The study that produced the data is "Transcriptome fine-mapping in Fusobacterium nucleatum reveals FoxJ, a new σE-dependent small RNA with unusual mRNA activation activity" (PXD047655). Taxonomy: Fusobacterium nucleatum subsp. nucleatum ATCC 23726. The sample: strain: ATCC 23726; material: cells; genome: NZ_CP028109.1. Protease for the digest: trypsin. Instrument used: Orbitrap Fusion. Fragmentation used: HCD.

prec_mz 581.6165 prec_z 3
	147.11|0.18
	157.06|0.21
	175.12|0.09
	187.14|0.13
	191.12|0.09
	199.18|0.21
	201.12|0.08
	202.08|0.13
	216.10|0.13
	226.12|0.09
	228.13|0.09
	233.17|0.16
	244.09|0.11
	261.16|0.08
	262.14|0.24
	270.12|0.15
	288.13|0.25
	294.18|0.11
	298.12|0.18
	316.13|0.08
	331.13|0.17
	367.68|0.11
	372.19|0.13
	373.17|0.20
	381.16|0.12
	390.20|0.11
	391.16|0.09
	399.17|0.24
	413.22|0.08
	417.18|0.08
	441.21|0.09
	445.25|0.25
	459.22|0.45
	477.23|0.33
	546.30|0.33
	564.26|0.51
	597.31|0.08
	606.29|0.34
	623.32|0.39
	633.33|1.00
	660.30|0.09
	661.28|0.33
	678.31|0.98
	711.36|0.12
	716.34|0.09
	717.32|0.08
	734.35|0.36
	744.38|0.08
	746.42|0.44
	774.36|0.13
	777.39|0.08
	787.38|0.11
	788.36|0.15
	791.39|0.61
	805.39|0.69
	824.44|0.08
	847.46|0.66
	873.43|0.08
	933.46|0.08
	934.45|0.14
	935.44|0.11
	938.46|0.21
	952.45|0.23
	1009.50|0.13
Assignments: 147.11 [y_1 +K]; 262.14 [y_2 +D]; 390.20 [y_3 +Q]; 477.23 [y_4 +S]; 564.26 [y_5 +S]; 678.31 [y_6 +N]; 791.39 [y_7 +L]; 938.46 [y_8 +F]; 1009.50 [y_9 +A]; 459.22 [b_4]; 606.29 [b_5 +F]; 734.35 [b_6 +Q]; 367.68 [b_6(2+)]; 805.39 [b_7 +A]; 952.45 [b_8 +F]; 372.19 [y_3-H2O]; 373.17 [y_3-NH3]; 660.30 [y_6-H2O]; 661.28 [y_6-NH3]; 774.36 [y_7-NH3]; 441.21 [b_4-H2O]; 716.34 [b_6-H2O]; 717.32 [b_6-NH3]; 787.38 [b_7-H2O]; 788.36 [b_7-NH3]; 777.39 [a_7]; 202.08 [int. NS]; 216.10 [int. SQ]; 228.13 [int. LN]; 233.17 [int. FL-CO]; 244.09 [int. QD]; 261.16 [int. FL]; 331.13 [int. SQD]; 391.16 [int. QDF]; 417.18 [int. NSSQ]
Best match: KSQDFQAFLNSSQDK
Confidence: confident
Next best: none
Molecular formula: C75H115N21O27
Calculated mass: 1741.8271 Da
Precursor mass error: +0.3 ppm
Intensity explained: 57%
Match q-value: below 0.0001
Protein's organism: Fusobacterium nucleatum